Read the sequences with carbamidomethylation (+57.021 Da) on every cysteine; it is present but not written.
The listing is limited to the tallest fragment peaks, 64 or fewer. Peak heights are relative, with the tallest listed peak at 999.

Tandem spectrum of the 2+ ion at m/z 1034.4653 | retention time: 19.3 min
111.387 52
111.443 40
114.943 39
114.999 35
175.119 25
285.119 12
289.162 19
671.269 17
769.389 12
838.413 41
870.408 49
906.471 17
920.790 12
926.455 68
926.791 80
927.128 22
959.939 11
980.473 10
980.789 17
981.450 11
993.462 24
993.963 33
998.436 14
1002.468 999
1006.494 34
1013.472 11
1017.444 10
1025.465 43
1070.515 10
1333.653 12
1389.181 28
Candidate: [+27.9949]-QGDRGEAGAQGPM[+15.9949]GPSGPAGAR
Posterior probability: 20%
Not ruled out: [+27.9949]-QGDRGEAGAQGP[+15.9949]MGPSGPAGAR - 15%
Positional isomers that this scan does not fully resolve.
Observed mass: 2066.916 Da
Annotated peaks for the first candidate: 175.12 is y(1) | 769.39 is y(9) | 1013.47 is y(11) | 870.41 is y(19)++ | 671.27 is b(6) | 998.44 is b(10) | 1006.49 is y(12)-CH4SO | 1333.65 is y(16)-CH4SO | 838.41 is y(19)-CH4SO++ | 1025.47 is precursor-H2O++

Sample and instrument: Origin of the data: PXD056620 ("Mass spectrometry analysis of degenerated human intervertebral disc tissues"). The sample material stems from Homo sapiens. Recorded for this sample: material: intervertebral disc; clinical group: degenerative disc disease. Cleaved with trypsin. Instrument: Q Exactive HF, HCD.